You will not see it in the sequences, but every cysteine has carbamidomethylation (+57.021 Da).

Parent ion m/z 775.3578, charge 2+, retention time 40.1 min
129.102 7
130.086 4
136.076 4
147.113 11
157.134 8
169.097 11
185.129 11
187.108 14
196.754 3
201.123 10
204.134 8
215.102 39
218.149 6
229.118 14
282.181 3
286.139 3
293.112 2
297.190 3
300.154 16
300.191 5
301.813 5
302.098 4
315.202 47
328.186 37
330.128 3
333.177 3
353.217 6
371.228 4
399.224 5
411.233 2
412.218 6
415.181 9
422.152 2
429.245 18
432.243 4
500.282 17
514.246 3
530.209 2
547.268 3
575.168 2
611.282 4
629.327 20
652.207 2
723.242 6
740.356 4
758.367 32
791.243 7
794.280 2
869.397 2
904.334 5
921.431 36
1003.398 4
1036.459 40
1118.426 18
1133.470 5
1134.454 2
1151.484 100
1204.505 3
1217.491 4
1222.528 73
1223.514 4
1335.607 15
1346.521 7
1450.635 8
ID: VDLADDYEEANPAK, probability 99%
Modified residues: none; Molecular formula: C66H100N16O27; Calculated mass: 1548.6944 Da; Precursor mass error: +4.3 ppm; Share of listed intensity explained: 86%; Bonds covered: 13 of 13; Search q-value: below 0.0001; Protein's organism: Sordaria macrospora; Order not fixed by the main ion series: none
Annotated peaks: 147.11 y1, 218.15 y2, 315.20 y3, 429.25 y4, 500.28 y5, 629.33 y6, 758.37 y7, 921.43 y8, 1036.46 y9, 1151.48 y10, 1222.53 y11, 1335.61 y12, 1450.64 y13, 215.10 b2, 328.19 b3, 399.22 b4, 514.25 b5, 129.10 y1-H2O, 130.09 y1-NH3, 201.12 y2-NH3, 297.19 y3-H2O, 411.23 y4-H2O, 412.22 y4-NH3, 740.36 y7-H2O, 1133.47 y10-H2O, 1134.45 y10-NH3, 1204.51 y11-H2O, 1217.49 b11-H2O, 187.11 a2, 300.19 a3, 371.23 a4, 157.13 int(LA-CO), 169.10 int(PA), 185.13 int(LA), 229.12 int(DL), 293.11 int(YE), 300.15 int(DLA), 302.10 int(ADD), 330.13 int(EEA), 415.18 int(DLAD), 422.15 int(YEE), 136.08 Y immonium

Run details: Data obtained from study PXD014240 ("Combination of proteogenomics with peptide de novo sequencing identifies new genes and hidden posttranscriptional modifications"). The sample was obtained from Sordaria macrospora. Experimental condition: strain: R19027 (wild type); genotype: wild type; genome: PRJNA391581; material: mycelium; time: 7 days; medium: BMM liquid medium; method: trypsin digestion, pH 8. The proteins had been digested by trypsin.